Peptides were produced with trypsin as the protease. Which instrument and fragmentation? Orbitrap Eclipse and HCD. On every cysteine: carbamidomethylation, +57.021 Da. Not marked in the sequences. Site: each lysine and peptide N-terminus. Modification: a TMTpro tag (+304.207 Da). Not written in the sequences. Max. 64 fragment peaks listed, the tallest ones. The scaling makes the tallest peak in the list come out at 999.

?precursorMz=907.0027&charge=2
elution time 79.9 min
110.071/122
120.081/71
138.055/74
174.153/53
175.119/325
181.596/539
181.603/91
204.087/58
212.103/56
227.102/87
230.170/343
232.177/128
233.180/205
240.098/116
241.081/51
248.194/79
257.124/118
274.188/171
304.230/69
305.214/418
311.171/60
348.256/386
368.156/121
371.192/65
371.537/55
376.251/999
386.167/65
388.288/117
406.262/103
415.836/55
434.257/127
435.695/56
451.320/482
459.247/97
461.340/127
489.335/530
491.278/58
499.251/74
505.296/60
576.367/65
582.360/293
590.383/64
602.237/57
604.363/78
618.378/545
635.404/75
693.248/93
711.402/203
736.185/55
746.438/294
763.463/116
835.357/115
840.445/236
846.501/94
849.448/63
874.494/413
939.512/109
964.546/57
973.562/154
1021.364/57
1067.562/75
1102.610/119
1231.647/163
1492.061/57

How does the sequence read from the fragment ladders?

The precursor at m/z 907.0027, charge 2+, has a neutral mass of 1811.991 Da.

y ladder (C-terminus first), start = water + proton (19.018):
y1 451.320: +432.302 = K(+304.21)
y2 582.360: +131.040 = M
y3 711.402: +129.042 = E
y4 840.445: +129.043 = E
y5 939.512: +99.067 = V
MH+ - last y ion: 873.49 = unidentified residues

The b series is read from the N-terminus and starts from a proton (1.007):
b1 376.251: +375.244 = A with the terminal +304.21
b2 489.335: +113.084 = L/I
b3 618.378: +129.043 = E
b4 746.438: +128.060 = Q
b5 874.494: +128.056 = Q
b6 973.562: +99.068 = V
b7 1102.610: +129.048 = E
b8 1231.647: +129.037 = E
What is left from the last b ion to MH+ less water: 563.34 = a gap consistent with K(+304.21) + M

Matched to ALEQQVEEMK, 1811.995 Da calc. Note that the steps do not separate L from I.

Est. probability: 0.99
Peak identities:
ion	m/z
y_1	451.320
y_2	582.360
y_3	711.402
y_4	840.445
y_5	939.512
b_1	376.251
b_2	489.335
b_3	618.378
b_4	746.438
b_5	874.494
b_6	973.562
b_7	1102.610
b_8	1231.647
a_1	348.256
a_2	461.340
a_3	590.383
a_5	846.501
int(QQ)	257.124
int(EQQ-H2O)	368.156
int(LEQ)	371.192
int(EQQ)	386.167
int(LEQQ)	499.251
cleaved tag	305.214